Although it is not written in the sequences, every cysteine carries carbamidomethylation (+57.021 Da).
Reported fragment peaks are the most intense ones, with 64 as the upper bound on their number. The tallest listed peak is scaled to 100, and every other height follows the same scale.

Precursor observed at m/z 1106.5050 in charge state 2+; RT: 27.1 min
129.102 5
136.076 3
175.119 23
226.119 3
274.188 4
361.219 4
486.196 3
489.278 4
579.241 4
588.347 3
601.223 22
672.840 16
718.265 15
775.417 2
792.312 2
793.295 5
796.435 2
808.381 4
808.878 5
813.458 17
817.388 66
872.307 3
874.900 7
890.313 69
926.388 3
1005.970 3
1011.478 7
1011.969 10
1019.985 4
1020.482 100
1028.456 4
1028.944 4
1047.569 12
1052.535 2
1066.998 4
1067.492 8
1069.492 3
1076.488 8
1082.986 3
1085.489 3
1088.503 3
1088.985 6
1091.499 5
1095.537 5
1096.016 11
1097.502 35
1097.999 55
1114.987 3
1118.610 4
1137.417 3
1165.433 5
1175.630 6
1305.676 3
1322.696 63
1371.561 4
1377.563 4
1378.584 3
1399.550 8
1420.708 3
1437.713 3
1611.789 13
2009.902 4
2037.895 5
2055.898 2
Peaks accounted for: 175.119 = y1 +R, 274.188 = y2 +V, 361.219 = y3 +S, 489.278 = y4 +Q, 588.347 = y5 +V, 813.458 = y7 +PQ, 1047.569 = y9 +PH, 1118.610 = y10 +A, 1175.630 = y11 +G, 1322.696 = y12 +F, 1437.713 = y13 +D, 1611.789 = y15 +SS, 486.196 = b4, 601.223 = b5 +D, 890.313 = b8 +SSD, 1165.433 = b11 +FGA, 1399.550 = b13 +PH, 2037.895 = b19, 796.435 = y7-NH3, 1305.676 = y12-NH3, 1420.708 = y13-NH3, 872.307 = b8-H2O, 1371.561 = a13, 2009.902 = a19, 1097.502 = p-H2O++, 1097.999 = p-NH3++, 226.119 = PQ internal, 136.076 = Y immonium
ID: GDYKDSSDFGAPHPQVQSVR with a sodium ion in place of a proton (+21.982 Da); the site is not settled (90%)
Protein match: Beta-crystallin B2 (CRYBB2, P43320)
Taxon: Homo sapiens

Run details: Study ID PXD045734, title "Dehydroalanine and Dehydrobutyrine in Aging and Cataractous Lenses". The analysed material came from Homo sapiens. Experimental condition: material: lens fiber cells; extract: urea-insoluble fraction. The enzyme used for digestion was trypsin. Run on Q Exactive, fragmented with HCD.